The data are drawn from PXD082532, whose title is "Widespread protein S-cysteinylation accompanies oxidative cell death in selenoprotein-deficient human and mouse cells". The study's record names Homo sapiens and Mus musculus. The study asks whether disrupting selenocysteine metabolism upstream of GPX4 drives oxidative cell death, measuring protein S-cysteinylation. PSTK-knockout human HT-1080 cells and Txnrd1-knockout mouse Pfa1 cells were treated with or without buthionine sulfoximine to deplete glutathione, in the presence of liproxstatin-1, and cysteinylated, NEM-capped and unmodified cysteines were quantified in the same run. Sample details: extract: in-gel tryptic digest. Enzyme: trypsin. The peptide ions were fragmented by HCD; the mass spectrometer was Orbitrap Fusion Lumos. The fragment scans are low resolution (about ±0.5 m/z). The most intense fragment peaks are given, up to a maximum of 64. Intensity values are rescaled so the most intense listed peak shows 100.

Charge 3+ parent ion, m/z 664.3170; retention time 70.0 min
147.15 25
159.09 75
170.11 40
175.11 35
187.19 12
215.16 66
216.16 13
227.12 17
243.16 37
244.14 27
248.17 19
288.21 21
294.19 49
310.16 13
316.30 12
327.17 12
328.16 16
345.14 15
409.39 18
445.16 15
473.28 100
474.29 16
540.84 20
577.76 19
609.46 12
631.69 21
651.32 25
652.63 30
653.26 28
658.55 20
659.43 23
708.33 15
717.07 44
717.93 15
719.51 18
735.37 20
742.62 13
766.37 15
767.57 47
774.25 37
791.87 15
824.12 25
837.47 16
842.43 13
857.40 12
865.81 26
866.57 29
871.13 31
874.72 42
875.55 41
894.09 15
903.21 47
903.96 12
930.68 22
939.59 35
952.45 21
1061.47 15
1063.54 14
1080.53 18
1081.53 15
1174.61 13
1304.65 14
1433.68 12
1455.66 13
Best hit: WGTLTDC[Nethylmaleimide]VVM[Oxidation]RDPQTK
Est. probability: 99%
Other possibilities: none close
Elemental formula: C85H135N23O28S2
Calculated mass: 1989.9288 Da
Mass error: +0.2 ppm
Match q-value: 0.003
Peaks accounted for:
y4: 473.28
immonium W: 159.09
y15^2: 903.21
y12^2: 767.57
y11^2: 717.07
y14^2: 874.72
y13^2: 824.12
y1: 147.15
y10^2: 659.43
precursor-H2O^3: 658.55
y2: 248.17
y4 iso1: 474.29
b3: 345.14
y15-H2O^2: 894.09
b3-H2O: 327.17